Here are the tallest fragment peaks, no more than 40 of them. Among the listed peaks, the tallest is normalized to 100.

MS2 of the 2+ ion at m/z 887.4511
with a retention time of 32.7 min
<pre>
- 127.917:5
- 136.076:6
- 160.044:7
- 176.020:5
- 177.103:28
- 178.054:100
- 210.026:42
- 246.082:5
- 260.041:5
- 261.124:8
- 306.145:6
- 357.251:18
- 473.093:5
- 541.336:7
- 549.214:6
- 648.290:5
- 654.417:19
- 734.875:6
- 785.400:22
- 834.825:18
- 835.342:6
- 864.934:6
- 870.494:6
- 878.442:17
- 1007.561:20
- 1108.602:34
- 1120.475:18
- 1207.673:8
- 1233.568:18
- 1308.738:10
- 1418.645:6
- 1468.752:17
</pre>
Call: (cam)-FTC(cam)TVTHTDLPSPLK [0.75]
Precursor neutral mass: 1772.888 Da
Peaks accounted for:
m/z 177.103: a1
m/z 306.145: b2
m/z 357.251: y3
m/z 541.336: y5
m/z 549.214: b4-H2O
m/z 648.290: b5-H2O
m/z 654.417: y6
m/z 734.875: y13++
m/z 785.400: y14++
m/z 870.494: y8
m/z 878.442: prec-H2O++
m/z 1007.561: y9
m/z 1108.602: y10
m/z 1120.475: b9
m/z 1207.673: y11
m/z 1233.568: b10
m/z 1468.752: y13

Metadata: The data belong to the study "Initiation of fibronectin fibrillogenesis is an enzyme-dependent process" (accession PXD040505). Sampled organism(s): Homo sapiens. Protease used: trypsin. Fragmented by HCD.